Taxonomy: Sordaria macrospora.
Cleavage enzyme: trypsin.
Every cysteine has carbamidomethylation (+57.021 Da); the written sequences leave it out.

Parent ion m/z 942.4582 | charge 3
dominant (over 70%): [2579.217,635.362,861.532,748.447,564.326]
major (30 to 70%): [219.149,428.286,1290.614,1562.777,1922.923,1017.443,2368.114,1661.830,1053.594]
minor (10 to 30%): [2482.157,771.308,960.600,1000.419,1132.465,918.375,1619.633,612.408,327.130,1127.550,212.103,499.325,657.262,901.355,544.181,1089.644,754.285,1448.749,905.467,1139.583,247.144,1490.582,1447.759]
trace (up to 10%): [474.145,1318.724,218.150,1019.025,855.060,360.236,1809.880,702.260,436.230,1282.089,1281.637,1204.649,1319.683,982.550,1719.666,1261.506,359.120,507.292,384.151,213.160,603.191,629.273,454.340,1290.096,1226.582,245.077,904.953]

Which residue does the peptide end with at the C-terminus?
K, lysine.

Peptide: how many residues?
Residues: 25.

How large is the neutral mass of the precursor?
Computed: 2824.353 Da. Method: (m/z − 1.00728) × 3.

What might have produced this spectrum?
FVPNDGCLNFVDENDEVLLAGFGRK (firm, 99%)

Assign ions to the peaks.
- int. PN, 212.10
- int. VL, 213.16
- a2, 219.15
- int. DE, 245.08
- b2, 247.14
- int. PND, 327.13
- int. DEN, 359.12
- y3, 360.24
- int. PNDG, 384.15
- int. DEND, 474.15
- int. PNDGC, 544.18
- y5, 564.33
- y6, 635.36
- int. PNDGCL, 657.26
- y7, 748.45
- y8, 861.53
- y16²⁺, 904.95
- y9, 960.60
- b9-NH3, 1000.42
- b9, 1017.44
- y10, 1089.64
- y11, 1204.65
- y23²⁺, 1290.10
- y12, 1318.72
- y13, 1447.76
- y14, 1562.78
- y15, 1661.83
- b15-NH3, 1719.67
- y21, 2368.11
- y22, 2482.16
- y23, 2579.22

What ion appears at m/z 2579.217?
The ion y23 accounts for m/z 2579.217: the last 23 residues (PNDGCLNFVDENDEVLLAGFGRK), charge 1+.